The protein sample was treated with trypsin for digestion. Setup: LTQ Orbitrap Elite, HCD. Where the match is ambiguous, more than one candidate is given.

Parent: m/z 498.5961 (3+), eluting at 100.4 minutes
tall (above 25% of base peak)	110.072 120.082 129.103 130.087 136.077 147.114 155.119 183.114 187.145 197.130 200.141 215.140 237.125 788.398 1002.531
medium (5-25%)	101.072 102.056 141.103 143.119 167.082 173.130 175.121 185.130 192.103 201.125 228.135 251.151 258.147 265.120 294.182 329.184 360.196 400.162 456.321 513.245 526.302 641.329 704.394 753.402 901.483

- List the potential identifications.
  NLTYTLFDHLEK - 0.99

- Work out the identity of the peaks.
  m/z 237.13: TY-CO internal
m/z 200.14: a2
m/z 136.08: Imm-Y
m/z 120.08: Imm-F
m/z 129.10: y1-H2O
m/z 110.07: Imm-H
m/z 147.11: y1
m/z 215.14: LT internal
m/z 187.15: LT-CO internal
m/z 130.09: y1-NH3
m/z 788.40: y6
m/z 197.13: LT-H2O internal
m/z 1002.53: y8
m/z 265.12: TY internal
m/z 526.30: y4
m/z 228.14: b2
m/z 901.48: y7
m/z 641.33: y5
m/z 102.06: Imm-E
m/z 329.18: b3
m/z 400.16: FDH internal
m/z 251.15: HL internal
m/z 513.25: LFDH internal
m/z 258.15: y2-H2O

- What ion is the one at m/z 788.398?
  Peak m/z 788.398 -> y6: the last 6 residues (FDHLEK), charge 1+.